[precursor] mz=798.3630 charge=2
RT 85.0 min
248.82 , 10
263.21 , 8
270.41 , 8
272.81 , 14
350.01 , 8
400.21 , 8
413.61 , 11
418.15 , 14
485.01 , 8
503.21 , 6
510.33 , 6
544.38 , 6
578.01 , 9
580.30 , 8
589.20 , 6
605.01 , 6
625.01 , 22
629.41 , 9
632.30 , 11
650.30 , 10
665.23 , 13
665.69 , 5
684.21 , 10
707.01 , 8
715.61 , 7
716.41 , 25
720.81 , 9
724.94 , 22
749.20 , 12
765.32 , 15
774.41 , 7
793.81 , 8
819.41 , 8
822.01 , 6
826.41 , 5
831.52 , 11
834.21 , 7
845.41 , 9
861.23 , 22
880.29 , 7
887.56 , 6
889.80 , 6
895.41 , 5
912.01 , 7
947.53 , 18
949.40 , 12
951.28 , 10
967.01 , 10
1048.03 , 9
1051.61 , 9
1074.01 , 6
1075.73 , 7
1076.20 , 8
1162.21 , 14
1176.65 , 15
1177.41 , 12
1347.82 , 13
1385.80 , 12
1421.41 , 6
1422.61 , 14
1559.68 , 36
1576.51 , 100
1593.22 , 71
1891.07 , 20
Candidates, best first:
1. FTGNTEDDSPIMLR: 0.99
PTMs: none
Precursor mass error: -11.4 ppm
Matched intensity: 20%
Bonds covered: 9 of 13
Measured neutral mass: 1594.711 Da
Residues whose order the peaks leave open: G3-N4, P10-L13
Explained peaks: 629.41 y5 | 716.41 y6 +S | 831.52 y7 +D | 1075.73 y9 +ED | 1176.65 y10 +T | 1347.82 y12 +GN | 724.94 y13(2+) +T | 650.30 b6 | 765.32 b7 +D | 880.29 b8 +D | 1421.41 b13 | 503.21 b5-H2O | 632.30 b6-H2O | 949.40 b9-H2O

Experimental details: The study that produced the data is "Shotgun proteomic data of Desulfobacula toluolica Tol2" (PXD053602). Species sampled: Desulfobacula toluolica Tol2. The sample: strain: Tol2; material: cells. Proteins were subjected to digestion with trypsin. Acquired on Bruker Daltonics amaZon series. The fragment scans are low resolution (about ±0.5 m/z).